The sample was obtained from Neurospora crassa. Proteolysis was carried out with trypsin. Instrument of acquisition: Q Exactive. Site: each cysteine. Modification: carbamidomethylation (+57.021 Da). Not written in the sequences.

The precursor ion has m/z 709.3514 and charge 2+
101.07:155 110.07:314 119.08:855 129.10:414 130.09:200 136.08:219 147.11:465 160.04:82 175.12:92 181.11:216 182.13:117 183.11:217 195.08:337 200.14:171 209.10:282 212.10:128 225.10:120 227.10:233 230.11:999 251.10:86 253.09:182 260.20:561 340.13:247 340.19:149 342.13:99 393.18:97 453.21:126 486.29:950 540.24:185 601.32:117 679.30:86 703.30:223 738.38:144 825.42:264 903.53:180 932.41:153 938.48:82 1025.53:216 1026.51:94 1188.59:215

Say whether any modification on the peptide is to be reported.
None.

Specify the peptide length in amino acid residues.
The peptide is 12 residues long.

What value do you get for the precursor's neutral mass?
Take the m/z, subtract 1.00728, multiply what remains by 2, and you get 1416.688 Da.

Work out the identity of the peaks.
101.07 → immonium Q
110.07 → immonium H
129.10 → y1-H2O
130.09 → y1-NH3
136.08 → immonium Y
147.11 → y1
212.10 → b2-H2O
225.10 → SH internal
227.10 → PE internal
230.11 → b2
251.10 → YS internal
253.09 → HD internal
260.20 → y2
340.13 → SHD internal
340.19 → PEL internal
342.13 → DPE internal
393.18 → b3
453.21 → LSHD internal
486.29 → y4
601.32 → y5
738.38 → y6
825.42 → y7
932.41 → b8
1025.53 → y9
1188.59 → y10

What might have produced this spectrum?
#1 TQYSLSHDPELK [very high]

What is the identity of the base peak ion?
It is b2 at m/z 230.11: the first 2 residues (TQ), charge 1+.

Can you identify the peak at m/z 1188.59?
The ion y10 accounts for m/z 1188.59: the last 10 residues (YSLSHDPELK), charge 1+.